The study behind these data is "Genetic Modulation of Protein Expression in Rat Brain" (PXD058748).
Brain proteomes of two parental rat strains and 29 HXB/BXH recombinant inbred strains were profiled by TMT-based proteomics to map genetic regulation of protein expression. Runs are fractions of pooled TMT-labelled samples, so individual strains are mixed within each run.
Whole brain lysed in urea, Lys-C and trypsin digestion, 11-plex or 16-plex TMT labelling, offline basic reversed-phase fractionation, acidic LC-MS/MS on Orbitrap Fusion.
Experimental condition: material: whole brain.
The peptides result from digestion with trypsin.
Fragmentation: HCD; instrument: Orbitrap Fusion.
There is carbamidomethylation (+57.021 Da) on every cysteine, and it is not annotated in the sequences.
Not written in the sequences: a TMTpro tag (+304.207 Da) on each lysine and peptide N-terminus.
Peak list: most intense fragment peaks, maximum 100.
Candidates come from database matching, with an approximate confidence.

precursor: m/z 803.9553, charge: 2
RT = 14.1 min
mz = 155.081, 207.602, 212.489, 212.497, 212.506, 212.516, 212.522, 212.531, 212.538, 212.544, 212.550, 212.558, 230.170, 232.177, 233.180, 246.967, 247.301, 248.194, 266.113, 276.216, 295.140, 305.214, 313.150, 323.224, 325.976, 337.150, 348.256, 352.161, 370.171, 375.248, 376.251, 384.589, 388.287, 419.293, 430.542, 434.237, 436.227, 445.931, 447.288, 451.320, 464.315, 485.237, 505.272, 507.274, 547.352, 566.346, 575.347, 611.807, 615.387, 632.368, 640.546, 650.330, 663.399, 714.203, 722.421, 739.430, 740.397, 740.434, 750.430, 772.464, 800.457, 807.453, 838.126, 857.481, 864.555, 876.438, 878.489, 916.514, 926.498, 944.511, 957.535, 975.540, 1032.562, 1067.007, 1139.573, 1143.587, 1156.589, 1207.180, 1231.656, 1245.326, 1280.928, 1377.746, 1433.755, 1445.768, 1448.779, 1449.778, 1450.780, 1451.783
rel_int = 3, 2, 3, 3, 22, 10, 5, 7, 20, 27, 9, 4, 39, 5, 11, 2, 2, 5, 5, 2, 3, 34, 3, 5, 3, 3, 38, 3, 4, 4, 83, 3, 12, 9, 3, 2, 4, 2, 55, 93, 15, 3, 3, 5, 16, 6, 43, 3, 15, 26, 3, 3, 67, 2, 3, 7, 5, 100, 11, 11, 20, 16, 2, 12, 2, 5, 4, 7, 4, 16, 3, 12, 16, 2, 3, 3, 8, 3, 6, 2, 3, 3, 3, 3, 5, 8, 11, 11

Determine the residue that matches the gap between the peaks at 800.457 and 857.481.
The spacing comes out at 57.024. That corresponds to glycine (G), residue mass 57.021.

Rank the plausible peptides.
AAQGPAGSPDK [secure]

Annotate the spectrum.
m/z 155.081: internal GP
m/z 305.214: whole tag
m/z 313.150: internal PAGS
m/z 348.256: a1
m/z 376.251: b1
m/z 419.293: a2
m/z 447.288: b2
m/z 451.320: y1
m/z 547.352: a3
m/z 566.346: y2
m/z 575.347: b3
m/z 632.368: b4
m/z 663.399: y3
m/z 750.430: y4
m/z 772.464: a6
m/z 800.457: b6
m/z 807.453: y5
m/z 857.481: b7
m/z 878.489: y6
m/z 916.514: a8
m/z 926.498: b8-H2O
m/z 944.511: b8
m/z 957.535: y7-H2O
m/z 975.540: y7
m/z 1032.562: y8
m/z 1139.573: b10-NH3
m/z 1143.587: y9-NH3
m/z 1156.589: b10
m/z 1231.656: y10

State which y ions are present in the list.
y1, y2, y3, y4, y5, y6, y7, y8 and y10.